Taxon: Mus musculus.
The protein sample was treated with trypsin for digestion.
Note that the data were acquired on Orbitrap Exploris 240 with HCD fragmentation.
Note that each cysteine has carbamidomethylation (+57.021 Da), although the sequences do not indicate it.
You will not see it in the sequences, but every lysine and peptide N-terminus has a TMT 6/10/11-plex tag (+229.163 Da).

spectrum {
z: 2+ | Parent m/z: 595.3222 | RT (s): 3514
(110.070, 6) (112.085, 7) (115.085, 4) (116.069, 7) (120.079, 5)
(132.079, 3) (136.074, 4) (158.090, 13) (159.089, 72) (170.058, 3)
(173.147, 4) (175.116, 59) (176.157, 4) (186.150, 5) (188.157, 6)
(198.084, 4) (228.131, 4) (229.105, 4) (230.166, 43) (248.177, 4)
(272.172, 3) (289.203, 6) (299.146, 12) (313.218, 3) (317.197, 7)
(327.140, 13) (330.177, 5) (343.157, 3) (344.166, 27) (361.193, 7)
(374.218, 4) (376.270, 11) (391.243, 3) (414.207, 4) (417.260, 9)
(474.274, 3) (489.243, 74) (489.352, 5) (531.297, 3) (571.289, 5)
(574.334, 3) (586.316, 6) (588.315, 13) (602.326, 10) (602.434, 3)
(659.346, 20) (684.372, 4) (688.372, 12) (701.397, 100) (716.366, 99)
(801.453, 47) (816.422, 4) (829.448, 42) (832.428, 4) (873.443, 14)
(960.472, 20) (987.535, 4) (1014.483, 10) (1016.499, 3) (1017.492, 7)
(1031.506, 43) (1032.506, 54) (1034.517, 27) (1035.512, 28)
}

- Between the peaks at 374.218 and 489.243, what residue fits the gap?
  The peaks are 115.025 apart, matching aspartate (D) with residue mass 115.027.

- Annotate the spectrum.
  175.116  y1 +R
361.193  y2 +W
474.274  y3 +L
531.297  y4 +G
588.315  y5 +G
701.397  y6 +I
816.422  y7 +D
873.443  y8 +G
317.197  b1 +S
374.218  b2 +G
489.243  b3 +D
602.326  b4 +I
659.346  b5 +G
716.366  b6 +G
829.448  b7 +L
158.090  y1-17
344.166  y2-17
571.289  y5-17
684.372  y6-17
289.203  a1
574.334  a4
688.372  a6
801.453  a7
586.316  p-18^2
228.131  int IGG
343.157  int GDIG
414.207  int GGLW
112.085  imm R-17
159.089  imm W
230.166  tag ion

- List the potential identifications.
  SGDIGGLWR
Match probability: 0.99
Close rivals: none in contention

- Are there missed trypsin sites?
  None were missed.